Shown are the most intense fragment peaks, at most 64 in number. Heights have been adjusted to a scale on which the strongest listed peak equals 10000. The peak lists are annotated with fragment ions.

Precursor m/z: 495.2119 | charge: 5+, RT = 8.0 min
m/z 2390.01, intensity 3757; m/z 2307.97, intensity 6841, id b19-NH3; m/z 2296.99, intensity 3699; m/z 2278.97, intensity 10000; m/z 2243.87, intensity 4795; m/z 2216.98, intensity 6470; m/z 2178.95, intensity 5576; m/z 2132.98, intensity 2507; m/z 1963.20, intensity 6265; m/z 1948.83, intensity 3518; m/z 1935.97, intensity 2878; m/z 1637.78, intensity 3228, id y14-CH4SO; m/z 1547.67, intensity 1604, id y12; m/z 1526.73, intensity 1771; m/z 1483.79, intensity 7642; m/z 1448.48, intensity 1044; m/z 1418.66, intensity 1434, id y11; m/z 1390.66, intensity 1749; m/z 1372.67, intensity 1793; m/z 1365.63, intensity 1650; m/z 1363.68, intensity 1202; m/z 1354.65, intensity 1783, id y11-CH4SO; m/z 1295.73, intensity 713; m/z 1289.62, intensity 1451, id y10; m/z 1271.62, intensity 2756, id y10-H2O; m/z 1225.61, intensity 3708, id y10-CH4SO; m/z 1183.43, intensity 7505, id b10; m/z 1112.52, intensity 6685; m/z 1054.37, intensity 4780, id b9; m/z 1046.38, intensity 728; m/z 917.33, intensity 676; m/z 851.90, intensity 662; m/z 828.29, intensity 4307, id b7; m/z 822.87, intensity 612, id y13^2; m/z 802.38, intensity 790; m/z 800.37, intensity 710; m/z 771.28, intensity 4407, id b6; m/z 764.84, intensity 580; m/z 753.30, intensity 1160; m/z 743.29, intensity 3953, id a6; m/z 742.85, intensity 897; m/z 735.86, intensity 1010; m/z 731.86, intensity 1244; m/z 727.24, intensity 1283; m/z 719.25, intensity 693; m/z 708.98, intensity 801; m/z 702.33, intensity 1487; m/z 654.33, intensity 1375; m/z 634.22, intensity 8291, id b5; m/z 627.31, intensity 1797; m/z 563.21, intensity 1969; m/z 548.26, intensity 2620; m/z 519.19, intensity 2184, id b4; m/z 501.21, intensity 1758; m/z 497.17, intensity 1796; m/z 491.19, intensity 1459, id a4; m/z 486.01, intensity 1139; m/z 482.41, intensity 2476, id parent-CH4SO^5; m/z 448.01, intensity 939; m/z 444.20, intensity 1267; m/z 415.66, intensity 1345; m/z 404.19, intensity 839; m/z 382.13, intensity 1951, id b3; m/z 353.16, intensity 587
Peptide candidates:
- HEDHDHGPEELHRHHRGM[Oxidation]TE | 0.90
Chemical formula: C100H146N38O35S; Monoisotopic mass: 2471.0533 Da; Explained intensity: 38%; Bonds covered: 8 of 19; Protein match: Solute carrier family 39 member 10 (Slc39a10, D4A517); Residues: 36-55; Precursor neutral mass: 2471.023 Da

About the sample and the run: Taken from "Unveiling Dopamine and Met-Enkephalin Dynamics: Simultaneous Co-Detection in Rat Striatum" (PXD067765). The specimen is from Rattus norvegicus. Recorded for this sample: material: striatal slice releasate; extract: C18 microbead capture. Data were acquired on peptides that had not been treated with a protease. Instrument = timsTOF Pro 2.